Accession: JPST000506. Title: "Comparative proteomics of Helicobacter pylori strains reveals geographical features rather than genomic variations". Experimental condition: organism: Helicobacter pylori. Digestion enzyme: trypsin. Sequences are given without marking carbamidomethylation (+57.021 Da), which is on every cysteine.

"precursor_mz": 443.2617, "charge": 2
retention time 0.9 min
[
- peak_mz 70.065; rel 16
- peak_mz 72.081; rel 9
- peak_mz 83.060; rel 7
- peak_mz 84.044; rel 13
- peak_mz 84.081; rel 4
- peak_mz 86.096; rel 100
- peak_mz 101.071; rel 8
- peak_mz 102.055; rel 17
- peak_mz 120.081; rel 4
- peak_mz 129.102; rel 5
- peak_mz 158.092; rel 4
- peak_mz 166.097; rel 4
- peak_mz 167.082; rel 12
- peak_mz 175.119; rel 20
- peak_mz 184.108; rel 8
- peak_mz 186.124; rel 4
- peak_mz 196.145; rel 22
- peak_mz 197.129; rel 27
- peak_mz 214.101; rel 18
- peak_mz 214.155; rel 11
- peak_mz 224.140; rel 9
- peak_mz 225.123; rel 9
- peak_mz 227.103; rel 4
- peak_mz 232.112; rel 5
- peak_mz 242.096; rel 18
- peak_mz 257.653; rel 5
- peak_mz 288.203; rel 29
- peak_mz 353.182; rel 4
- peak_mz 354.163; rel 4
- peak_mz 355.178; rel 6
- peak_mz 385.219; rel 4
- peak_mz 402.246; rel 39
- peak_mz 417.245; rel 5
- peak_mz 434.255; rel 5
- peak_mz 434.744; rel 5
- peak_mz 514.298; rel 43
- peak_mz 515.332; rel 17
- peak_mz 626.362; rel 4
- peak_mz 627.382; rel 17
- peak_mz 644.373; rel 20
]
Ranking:
  QLEIGGLR [almost certain]
Elemental formula: C38H68N12O12; Calculated mass: 884.5080 Da; Mass error: +1.0 ppm; Bonds covered: 5 of 7; Source protein: Putative nickel-responsive regulator (HP_1338, O25896); Position in protein: 124-131; Organism: Helicobacter pylori; Neutral mass: 884.509 Da; Order not fixed by the main ion series: Q1-L2
Peak assignments:
[
- peak_mz 70.065; rel 16; assignment none
- peak_mz 72.081; rel 9; assignment none
- peak_mz 83.060; rel 7; assignment none
- peak_mz 84.044; rel 13; assignment imm(E-H2O)
- peak_mz 84.081; rel 4; assignment none
- peak_mz 86.096; rel 100; assignment imm(L/I)
- peak_mz 101.071; rel 8; assignment a1
- peak_mz 102.055; rel 17; assignment imm(E)
- peak_mz 120.081; rel 4; assignment none
- peak_mz 129.102; rel 5; assignment none
- peak_mz 158.092; rel 4; assignment y1-NH3
- peak_mz 166.097; rel 4; assignment none
- peak_mz 167.082; rel 12; assignment none
- peak_mz 175.119; rel 20; assignment y1
- peak_mz 184.108; rel 8; assignment none
- peak_mz 186.124; rel 4; assignment none
- peak_mz 196.145; rel 22; assignment none
- peak_mz 197.129; rel 27; assignment none
- peak_mz 214.101; rel 18; assignment none
- peak_mz 214.155; rel 11; assignment a2
- peak_mz 224.140; rel 9; assignment b2-H2O
- peak_mz 225.123; rel 9; assignment b2-NH3
- peak_mz 227.103; rel 4; assignment none
- peak_mz 232.112; rel 5; assignment none
- peak_mz 242.096; rel 18; assignment none
- peak_mz 257.653; rel 5; assignment none
- peak_mz 288.203; rel 29; assignment y2
- peak_mz 353.182; rel 4; assignment b3-H2O
- peak_mz 354.163; rel 4; assignment b3-NH3
- peak_mz 355.178; rel 6; assignment none
- peak_mz 385.219; rel 4; assignment y4-NH3
- peak_mz 402.246; rel 39; assignment y4
- peak_mz 417.245; rel 5; assignment none
- peak_mz 434.255; rel 5; assignment parent-H2O(2+)
- peak_mz 434.744; rel 5; assignment parent-NH3(2+)
- peak_mz 514.298; rel 43; assignment none
- peak_mz 515.332; rel 17; assignment y5
- peak_mz 626.362; rel 4; assignment y6-H2O
- peak_mz 627.382; rel 17; assignment none
- peak_mz 644.373; rel 20; assignment y6
]